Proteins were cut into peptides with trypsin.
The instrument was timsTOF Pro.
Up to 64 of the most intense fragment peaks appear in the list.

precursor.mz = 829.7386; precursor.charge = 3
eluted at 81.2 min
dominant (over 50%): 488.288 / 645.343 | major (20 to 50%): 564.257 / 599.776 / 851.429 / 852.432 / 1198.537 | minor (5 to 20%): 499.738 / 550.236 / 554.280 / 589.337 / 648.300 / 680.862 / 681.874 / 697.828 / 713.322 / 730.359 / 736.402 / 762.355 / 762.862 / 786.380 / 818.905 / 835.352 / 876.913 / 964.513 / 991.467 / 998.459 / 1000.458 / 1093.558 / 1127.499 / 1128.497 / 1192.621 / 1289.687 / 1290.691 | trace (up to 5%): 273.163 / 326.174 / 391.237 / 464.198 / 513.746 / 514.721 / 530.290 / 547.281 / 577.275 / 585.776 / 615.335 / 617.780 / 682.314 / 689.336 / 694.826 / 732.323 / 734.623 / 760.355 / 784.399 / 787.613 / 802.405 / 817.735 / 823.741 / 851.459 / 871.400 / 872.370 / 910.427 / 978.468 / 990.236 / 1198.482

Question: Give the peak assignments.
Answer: [(326.174, "internal-PVE"), (391.237, "y3"), (488.288, "y4"), (547.281, "y9++"), (554.280, "internal-PVEID"), (564.257, "b10++"), (589.337, "y5"), (599.776, "b11++"), (645.343, "y11++"), (648.300, "b12++"), (680.862, "y12++"), (697.828, "b13++"), (736.402, "y6"), (762.355, "b14++"), (762.862, "b14++ isotope"), (802.405, "y14++"), (818.905, "b15++"), (823.741, "precursor-H2O+++"), (851.429, "y7"), (852.432, "y7 isotope"), (964.513, "y8"), (991.467, "b18-H2O++"), (1000.458, "b18++"), (1093.558, "y9"), (1127.499, "b10"), (1128.497, "b10 isotope"), (1192.621, "y10"), (1198.537, "b11"), (1289.687, "y11"), (1290.691, "y11 isotope")]

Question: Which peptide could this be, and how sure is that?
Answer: IAYHMNGPDQAPVEIDFTPPFK [confident, 99%]